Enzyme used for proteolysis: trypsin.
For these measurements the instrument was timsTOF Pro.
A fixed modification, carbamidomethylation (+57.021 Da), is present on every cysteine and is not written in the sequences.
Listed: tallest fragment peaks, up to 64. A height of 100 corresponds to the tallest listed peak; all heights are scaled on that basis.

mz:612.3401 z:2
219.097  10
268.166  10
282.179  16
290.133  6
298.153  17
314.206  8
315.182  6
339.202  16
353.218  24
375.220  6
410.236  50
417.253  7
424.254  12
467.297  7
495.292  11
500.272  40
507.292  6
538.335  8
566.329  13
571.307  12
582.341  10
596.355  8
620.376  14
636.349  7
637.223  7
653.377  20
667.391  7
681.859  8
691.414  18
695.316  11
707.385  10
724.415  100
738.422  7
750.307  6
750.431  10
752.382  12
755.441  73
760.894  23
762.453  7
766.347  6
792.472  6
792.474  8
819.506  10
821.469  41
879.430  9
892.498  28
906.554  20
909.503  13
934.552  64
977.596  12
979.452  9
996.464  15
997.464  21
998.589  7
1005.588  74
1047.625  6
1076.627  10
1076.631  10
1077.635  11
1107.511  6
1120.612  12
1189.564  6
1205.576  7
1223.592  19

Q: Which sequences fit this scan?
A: WKPVAAAPLAAE 99%

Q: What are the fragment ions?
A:
219.097 → y2
268.166 → internal PVA
282.179 → internal APL
290.133 → y3
298.153 → b2-NH3
315.182 → b2
339.202 → internal PVAA
353.218 → internal AAPL
500.272 → y5
507.292 → internal PVAAAP
571.307 → y6
582.341 → b5
636.349 → b6-NH3
653.377 → b6
707.385 → b7-NH3
724.415 → b7
821.469 → b8
906.554 → a9
909.503 → y10
934.552 → b9
977.596 → a10
1005.588 → b10
1076.627 → b11
1077.635 → b11 isotope
Probably co-isolated: SILASNQDLHPQILER, 3+, precursor 612.00. Ions: b3 314.206, y6 755.441, y7 892.498, y9 1120.612